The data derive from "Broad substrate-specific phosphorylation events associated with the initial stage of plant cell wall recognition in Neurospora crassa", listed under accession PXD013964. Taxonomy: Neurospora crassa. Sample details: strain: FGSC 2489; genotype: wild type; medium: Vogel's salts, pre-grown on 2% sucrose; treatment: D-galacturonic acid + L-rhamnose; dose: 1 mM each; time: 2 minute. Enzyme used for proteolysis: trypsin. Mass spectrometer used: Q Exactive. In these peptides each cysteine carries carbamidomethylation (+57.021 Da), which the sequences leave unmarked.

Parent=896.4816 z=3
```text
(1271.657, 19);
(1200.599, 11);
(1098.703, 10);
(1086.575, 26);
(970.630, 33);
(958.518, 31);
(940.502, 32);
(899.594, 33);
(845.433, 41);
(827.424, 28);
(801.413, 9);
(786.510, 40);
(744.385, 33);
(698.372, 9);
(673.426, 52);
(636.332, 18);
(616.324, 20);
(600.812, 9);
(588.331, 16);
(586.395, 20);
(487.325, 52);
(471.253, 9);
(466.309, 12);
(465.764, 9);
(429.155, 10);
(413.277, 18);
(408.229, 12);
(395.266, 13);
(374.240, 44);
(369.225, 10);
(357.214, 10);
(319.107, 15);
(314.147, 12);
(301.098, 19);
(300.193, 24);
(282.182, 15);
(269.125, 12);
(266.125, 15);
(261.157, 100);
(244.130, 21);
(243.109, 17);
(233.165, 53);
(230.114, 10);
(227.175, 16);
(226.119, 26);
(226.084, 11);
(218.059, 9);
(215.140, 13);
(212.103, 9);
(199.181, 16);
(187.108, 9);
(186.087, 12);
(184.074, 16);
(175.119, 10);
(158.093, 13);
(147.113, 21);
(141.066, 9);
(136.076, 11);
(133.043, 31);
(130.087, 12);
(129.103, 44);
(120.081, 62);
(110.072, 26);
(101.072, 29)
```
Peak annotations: {"147.113": "y1", "374.240": "y3", "487.325": "y4", "586.395": "y5", "673.426": "y6", "786.510": "y7", "899.594": "y8", "970.630": "y9", "261.157": "b2", "408.229": "b3", "616.324": "b5", "744.385": "b6", "845.433": "b7", "958.518": "b8", "1086.575": "b9", "600.812": "b10(2+)", "1271.657": "b11", "636.332": "b11(2+)", "129.103": "y1-H2O", "130.087": "y1-NH3", "244.130": "y2-NH3", "357.214": "y3-NH3", "827.424": "b7-H2O", "940.502": "b8-H2O", "471.253": "b8-NH3(2+)", "233.165": "a2", "588.331": "a5", "158.093": "internal NA-CO", "186.087": "internal NA", "187.108": "internal SV", "199.181": "internal LL-CO", "212.103": "internal QT-H2O", "215.140": "internal TI", "218.059": "internal CG", "227.175": "internal LL", "230.114": "internal QT", "243.109": "internal QN", "266.125": "internal HQ", "282.182": "internal LSV-H2O", "300.193": "internal LSV", "301.098": "internal CGT-H2O", "314.147": "internal QNA", "319.107": "internal CGT", "413.277": "internal LLSV", "101.072": "immonium Q", "110.072": "immonium H", "120.081": "immonium F", "133.043": "immonium C(cam)"}
Peptide candidates:
  LFFAHQTIQNACGTQALLSVLLNK, probability 0.99
Modified residues: only the fixed ones
Elemental formula: C121H195N33O34S
Monoisotopic mass: 2686.4265 Da
Precursor mass error: -1.3 ppm